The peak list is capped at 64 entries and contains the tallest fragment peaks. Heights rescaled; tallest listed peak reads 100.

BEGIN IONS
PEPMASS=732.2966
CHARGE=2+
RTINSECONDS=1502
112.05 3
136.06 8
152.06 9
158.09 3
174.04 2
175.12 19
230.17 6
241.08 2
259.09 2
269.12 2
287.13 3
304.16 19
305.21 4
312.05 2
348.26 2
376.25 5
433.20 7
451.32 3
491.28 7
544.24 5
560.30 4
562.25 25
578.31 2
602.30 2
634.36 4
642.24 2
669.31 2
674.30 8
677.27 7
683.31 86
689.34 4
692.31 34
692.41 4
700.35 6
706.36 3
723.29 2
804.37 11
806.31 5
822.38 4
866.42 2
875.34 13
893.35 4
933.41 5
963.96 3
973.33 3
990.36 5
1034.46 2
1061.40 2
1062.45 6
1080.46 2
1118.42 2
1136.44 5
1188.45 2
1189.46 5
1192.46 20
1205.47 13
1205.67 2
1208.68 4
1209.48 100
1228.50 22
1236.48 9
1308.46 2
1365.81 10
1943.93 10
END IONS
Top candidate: [+304.2071]-ADS[+79.9663]EDEEER
Conf.: 99%
Formula: C48[13C]7H88N13[15N]2O29P; Error: +0.1 ppm; Matched intensity: 43%; Bonds covered: 8 of 8; Protein match: Polycomb group RING finger protein 6 (Pcgf6, Q99NA9); Protein positions: 116-124; Species: Mus musculus; Observed mass: 1462.579 Da; Stretches of unproven order: none
Labelled peaks:
| m/z | ion |
|---|---|
| 158.09 | y1-NH3 |
| 175.12 | y1 |
| 241.08 | int. EE-H2O |
| 259.09 | int. EE |
| 287.13 | y2-NH3 |
| 304.16 | y2 |
| 305.21 | intact tag |
| 348.26 | a1 |
| 376.25 | b1 |
| 433.20 | y3 |
| 491.28 | b2 |
| 544.24 | y4-H2O |
| 560.30 | b3-H3PO4 |
| 562.25 | y4 |
| 677.27 | y5 |
| 683.31 | precursor-H3PO4(2+) |
| 689.34 | b4-H3PO4 |
| 723.29 | precursor-H2O(2+) |
| 804.37 | b5-H3PO4 |
| 806.31 | y6 |
| 875.34 | y7-H3PO4 |
| 933.41 | b6-H3PO4 |
| 990.36 | y8-H3PO4 |
| 1062.45 | b7-H3PO4 |

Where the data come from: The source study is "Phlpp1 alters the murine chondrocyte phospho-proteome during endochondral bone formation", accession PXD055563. The sample was obtained from Mus musculus. Recorded for this sample: material: chondrocytes; extract: phosphopeptide enriched (Fe-NTA); fraction: 07. The enzyme used for digestion was trypsin. The data come from Orbitrap Fusion Lumos.